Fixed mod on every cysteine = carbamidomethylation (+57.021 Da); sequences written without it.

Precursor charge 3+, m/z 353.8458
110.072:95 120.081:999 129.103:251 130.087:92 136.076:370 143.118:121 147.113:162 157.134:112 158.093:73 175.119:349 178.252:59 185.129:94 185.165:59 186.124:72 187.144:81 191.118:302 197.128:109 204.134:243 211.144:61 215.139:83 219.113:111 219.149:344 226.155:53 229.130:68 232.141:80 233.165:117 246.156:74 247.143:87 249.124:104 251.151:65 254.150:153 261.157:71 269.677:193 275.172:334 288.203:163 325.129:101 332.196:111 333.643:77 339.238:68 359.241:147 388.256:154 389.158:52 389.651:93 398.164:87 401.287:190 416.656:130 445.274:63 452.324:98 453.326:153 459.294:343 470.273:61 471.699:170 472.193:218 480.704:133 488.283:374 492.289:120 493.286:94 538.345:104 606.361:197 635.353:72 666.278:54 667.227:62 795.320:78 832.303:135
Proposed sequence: DNEYHILR - confident, 98%
Molecular formula: C46H70N14O15
Calculated monoisotopic mass: 1058.5145 Da
Precursor mass error: +1.0 ppm
Intensity explained: 16%
Bond coverage: 4 of 7
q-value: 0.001
Observed mass: 1058.516 Da
Order not fixed by the main ion series: D1-Y4
Annotated peaks: 110.072 -> immonium H; 136.076 -> immonium Y; 158.093 -> y1-NH3; 175.119 -> y1; 269.677 -> y4++; 288.203 -> y2; 401.287 -> y3; 538.345 -> y4
Another precursor seems to contribute: VFALAGK, 2+, precursor 353.22. Ions: 147.113 -> y1; 204.134 -> y2; 247.143 -> b2; 275.172 -> y3; 388.256 -> y4; 459.294 -> y5; 606.361 -> y6

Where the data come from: Sample species: Moorella thermoacetica ATCC 39073. Peptides were produced with trypsin as the protease. Fragmentation by HCD; spectra measured on Orbitrap Fusion Lumos.